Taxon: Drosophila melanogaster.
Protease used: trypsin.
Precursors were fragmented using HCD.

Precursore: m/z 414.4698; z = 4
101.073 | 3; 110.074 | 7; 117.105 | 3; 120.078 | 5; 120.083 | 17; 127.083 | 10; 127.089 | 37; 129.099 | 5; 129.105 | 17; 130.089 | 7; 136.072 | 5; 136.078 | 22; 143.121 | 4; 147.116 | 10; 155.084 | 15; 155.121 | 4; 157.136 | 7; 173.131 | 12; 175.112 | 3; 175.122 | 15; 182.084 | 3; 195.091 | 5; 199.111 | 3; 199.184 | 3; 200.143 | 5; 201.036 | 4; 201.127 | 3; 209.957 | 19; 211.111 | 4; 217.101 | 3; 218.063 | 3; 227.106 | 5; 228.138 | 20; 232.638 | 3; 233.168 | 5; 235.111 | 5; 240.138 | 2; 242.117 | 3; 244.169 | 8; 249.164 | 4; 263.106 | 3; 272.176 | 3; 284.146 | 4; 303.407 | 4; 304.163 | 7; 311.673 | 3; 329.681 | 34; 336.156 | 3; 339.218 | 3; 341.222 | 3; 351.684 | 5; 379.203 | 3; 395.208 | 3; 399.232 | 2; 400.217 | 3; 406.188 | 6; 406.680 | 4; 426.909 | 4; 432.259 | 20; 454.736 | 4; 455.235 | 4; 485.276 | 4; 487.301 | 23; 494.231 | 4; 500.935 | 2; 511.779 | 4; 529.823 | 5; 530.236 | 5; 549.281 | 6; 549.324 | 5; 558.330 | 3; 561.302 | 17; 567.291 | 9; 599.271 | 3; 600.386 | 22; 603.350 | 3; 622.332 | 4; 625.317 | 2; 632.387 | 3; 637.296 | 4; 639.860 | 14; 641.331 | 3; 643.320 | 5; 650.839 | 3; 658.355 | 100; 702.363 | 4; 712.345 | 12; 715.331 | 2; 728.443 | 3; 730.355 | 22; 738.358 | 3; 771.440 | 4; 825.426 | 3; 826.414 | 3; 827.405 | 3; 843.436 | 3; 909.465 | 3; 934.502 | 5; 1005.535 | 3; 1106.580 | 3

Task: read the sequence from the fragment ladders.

Converting the precursor at m/z 414.4698 (4+) to neutral mass gives 1653.850 Da.

y ions: C-terminus first, starting mass water plus a proton (19.018):
y1 175.122: +156.104 = R
y2 304.163: +129.041 = E
y3 432.259: +128.096 = K
y4 561.302: +129.043 = E
y5 658.355: +97.053 = P
y6 771.440: +113.085 = L/I
y7 934.502: +163.062 = Y
y8 1005.535: +71.033 = A
y9 1106.580: +101.045 = T
Delta mass, final y ion to intact peptide (MH+): 548.28 = a gap, left open

Series: b; read from: N-terminus; start: a proton (1.007):
b2 155.084: +154.077 = a gap that fits G + P (order open)
b3 242.117: +87.033 = S
b? 549.281: +307.164 = a gap, left open

Together the steps give [gap 154.077]S[gap 307.164]TAYLPEKER, with each open stretch written as its mass. Each L may be isoleucine.

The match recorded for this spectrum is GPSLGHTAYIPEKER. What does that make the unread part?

154.077 Da is GP, whose residues add up to 154.074.
307.164 Da is LGH, whose residues add up to 307.164.
Whole peptide: calculated 1653.847 Da, measured 1653.850.

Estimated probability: 99%
Assignments:
175.122	y1+ +R
304.163	y2+ +E
432.259	y3+ +K
561.302	y4+ +E
658.355	y5+ +P
329.681	y5++
771.440	y6+ +I
934.502	y7+ +Y
1005.535	y8+ +A
1106.580	y9+ +T
622.332	y10++ +H
650.839	y11++ +G
500.935	y13+++ +SL
400.217	y14++++ +P
155.084	b2+ +GP
242.117	b3+ +S
549.281	b6+ +LGH
641.331	y5-NH3+
336.156	internal TAY
395.208	internal SLGH
110.074	imm. H
136.078	imm. Y